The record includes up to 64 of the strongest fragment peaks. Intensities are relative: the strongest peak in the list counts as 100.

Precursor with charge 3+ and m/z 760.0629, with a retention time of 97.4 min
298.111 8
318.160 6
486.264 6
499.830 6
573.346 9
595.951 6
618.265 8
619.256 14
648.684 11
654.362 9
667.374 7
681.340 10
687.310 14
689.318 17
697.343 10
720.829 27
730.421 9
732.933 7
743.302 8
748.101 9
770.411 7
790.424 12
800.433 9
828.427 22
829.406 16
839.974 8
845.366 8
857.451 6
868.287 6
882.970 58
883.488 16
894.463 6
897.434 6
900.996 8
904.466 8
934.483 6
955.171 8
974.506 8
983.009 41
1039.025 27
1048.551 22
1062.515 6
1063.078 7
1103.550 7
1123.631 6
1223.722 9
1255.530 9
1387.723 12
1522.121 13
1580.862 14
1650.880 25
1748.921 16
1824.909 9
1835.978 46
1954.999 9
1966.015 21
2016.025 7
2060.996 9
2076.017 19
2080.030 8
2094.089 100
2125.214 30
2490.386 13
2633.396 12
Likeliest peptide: ALEEANADLEVK(fo)IRDWHLK, 35%
Measured neutral mass: 2277.167 Da
Annotated peaks: 2094.09 -> y17 | 882.97 -> y14^2 | 1835.98 -> y15 | 983.01 -> y16^2 | 1039.03 -> y17-NH3^2 | 1650.88 -> y13 | 2076.02 -> y17-H2O | 790.42 -> y12^2 | 681.34 -> y5-NH3 | 974.51 -> y16-NH3^2 | 667.37 -> y10-H2O^2 | 732.93 -> y11^2 | 1123.63 -> y8

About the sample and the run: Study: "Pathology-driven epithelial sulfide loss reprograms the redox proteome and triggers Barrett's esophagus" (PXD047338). The sample is from Homo sapiens. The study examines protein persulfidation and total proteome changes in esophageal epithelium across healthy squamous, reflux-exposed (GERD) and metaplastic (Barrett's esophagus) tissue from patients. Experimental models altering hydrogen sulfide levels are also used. Sample details: material: esophageal biopsy. The enzyme used for digestion was trypsin. The instrument used was timsTOF Pro 2.